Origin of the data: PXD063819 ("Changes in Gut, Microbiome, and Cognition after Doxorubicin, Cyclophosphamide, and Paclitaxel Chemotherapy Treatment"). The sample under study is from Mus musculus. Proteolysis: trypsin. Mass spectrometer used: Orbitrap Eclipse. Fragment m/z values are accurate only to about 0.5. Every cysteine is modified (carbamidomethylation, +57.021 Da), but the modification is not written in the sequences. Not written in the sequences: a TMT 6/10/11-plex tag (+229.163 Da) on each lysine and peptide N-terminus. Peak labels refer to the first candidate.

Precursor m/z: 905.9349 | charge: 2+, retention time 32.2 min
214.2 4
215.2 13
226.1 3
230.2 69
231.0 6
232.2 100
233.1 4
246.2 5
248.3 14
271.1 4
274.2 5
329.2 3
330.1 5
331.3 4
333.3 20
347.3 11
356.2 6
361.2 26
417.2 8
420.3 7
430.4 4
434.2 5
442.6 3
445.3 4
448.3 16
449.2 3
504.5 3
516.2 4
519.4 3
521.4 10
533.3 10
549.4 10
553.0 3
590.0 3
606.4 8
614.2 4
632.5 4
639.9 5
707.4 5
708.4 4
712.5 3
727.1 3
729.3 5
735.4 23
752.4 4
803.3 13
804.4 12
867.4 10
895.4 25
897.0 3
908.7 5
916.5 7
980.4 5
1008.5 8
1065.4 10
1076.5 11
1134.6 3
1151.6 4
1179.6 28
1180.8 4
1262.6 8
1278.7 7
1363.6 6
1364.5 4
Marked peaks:
y2	232.2
y3	347.3
y4	434.2
y5	533.3
y8	803.3
y9	916.5
y10	1076.5
y12	1262.6
y13	1363.6
b1	361.2
b2	448.3
b3	549.4
b4	606.4
b5	735.4
b6	895.4
b7	1008.5
b8	1065.4
b9	1179.6
b10	1278.7
y2-H2O	214.2
y2-NH3	215.2
y3-H2O	329.2
y3-NH3	330.1
y4-NH3	417.2
y5-NH3	516.2
y7-NH3	729.3
b2-H2O	430.4
a1	333.3
a2	420.3
a3	521.4
a5	707.4
a6	867.4
a9	1151.6
prec-H2O²⁺	897.0
b2 isotope	449.2
b9 isotope	1180.8
y13 isotope	1364.5
Peptide: MSTGECLGNVVSDGR
Assignment confidence: confident
Calculated mass: 1809.8552 Da | Precursor error: +0.0 ppm | Bond coverage: 13 of 14 | Source protein: N-acetylglucosamine-1-phosphodiester alpha-N-acetylglucosaminidase (Nagpa, Q8BJ48) | Observed mass: 1809.855 Da | Stretches of unproven order: G14-R15